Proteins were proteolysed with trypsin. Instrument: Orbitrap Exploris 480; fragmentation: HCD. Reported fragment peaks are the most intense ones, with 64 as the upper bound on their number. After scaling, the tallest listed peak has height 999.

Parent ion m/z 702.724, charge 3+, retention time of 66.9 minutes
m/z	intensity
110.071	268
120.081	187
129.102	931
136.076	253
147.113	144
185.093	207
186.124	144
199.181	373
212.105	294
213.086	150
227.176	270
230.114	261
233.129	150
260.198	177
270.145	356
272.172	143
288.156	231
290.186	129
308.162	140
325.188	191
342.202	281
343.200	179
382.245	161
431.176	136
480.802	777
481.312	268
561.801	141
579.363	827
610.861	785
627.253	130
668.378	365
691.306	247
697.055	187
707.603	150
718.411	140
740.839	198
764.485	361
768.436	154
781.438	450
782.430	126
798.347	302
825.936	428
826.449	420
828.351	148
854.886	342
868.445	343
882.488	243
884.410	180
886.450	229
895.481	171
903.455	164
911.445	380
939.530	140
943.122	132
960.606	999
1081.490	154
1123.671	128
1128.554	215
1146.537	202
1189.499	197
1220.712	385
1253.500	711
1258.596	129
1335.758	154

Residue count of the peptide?
Residues: 19.

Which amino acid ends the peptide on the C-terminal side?
Arginine (R)

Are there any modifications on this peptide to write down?
No.

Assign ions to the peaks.
136.076 imm Y
186.124 internal GK
199.181 internal II-CO
212.105 b2-H2O
213.086 b2-NH3
227.176 internal II
230.114 b2
272.172 y2
290.186 y5++
325.188 b3-H2O
342.202 internal IID
343.200 b3
382.245 internal PVGK
431.176 internal DTVD
480.802 y9++
579.363 y5
610.861 y11++
668.378 y12++
697.055 precursor-NH3+++
764.485 y7
768.436 y14++
825.936 y15++
868.445 b8-H2O
882.488 y16++
886.450 b8
960.606 y9
1123.671 y10
1128.554 b10-H2O
1220.712 y11
1335.758 y12

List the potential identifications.
QTIIDTVDPYPVGKPPLPR (99%)

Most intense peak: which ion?
m/z 960.606 is due to y9, that is, the last 9 residues (PVGKPPLPR), charge 1+.

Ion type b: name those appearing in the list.
b2, b3 and b8.

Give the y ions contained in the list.
y2, y5, y7, y9, y10, y11, y12, y14, y15 and y16.